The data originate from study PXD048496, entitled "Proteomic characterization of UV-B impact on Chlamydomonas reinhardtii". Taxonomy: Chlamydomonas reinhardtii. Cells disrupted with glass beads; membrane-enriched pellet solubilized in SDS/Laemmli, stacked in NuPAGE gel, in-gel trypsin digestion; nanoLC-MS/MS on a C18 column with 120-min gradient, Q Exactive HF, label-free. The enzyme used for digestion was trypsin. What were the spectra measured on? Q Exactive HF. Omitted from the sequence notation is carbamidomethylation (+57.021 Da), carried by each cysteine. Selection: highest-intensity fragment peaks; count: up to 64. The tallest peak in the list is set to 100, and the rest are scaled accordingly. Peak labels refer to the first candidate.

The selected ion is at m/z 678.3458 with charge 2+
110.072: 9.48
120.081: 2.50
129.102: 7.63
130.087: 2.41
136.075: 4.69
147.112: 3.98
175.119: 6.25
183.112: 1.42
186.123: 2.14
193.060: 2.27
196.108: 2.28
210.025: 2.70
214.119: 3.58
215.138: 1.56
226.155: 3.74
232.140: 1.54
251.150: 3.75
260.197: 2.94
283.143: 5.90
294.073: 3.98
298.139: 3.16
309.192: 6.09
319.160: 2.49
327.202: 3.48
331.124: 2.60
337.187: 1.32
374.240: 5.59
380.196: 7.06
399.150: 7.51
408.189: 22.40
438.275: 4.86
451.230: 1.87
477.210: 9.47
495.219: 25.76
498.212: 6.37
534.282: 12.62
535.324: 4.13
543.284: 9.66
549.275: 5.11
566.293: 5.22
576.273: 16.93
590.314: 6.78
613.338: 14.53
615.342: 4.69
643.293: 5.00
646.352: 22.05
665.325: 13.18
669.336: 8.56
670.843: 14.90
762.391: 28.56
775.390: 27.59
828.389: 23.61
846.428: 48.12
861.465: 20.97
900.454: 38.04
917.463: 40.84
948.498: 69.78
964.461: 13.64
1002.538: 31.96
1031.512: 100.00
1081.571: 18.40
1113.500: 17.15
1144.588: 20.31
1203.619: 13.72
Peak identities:
948.498	y(9)
762.391	y(7)
495.219	b(4)
408.189	b(3)
861.465	y(8)
576.273	b(5)-H2O
665.325	b(6)
534.282	y(10)-H2O^2+
543.284	y(10)^2+
110.072	H immonium
477.210	b(4)-H2O
669.336	parent-H2O^2+
129.102	y(1)-H2O
380.196	a(3)
590.314	y(5)
374.240	y(3)
147.112	y(1)
260.197	y(2)
331.124	int(SEN)
130.087	y(1)-NH3
Possible identities: {"(fo)-ELHSVATSENLK": "very likely, 85%"}
Modifications: formylation on the N-terminus
Formula: C57H94N16O22
Calculated monoisotopic mass: 1354.6729 Da
Bond coverage: 9 of 11
Neutral mass: 1354.677 Da
Stretches of unproven order: E1-L2, S8-E9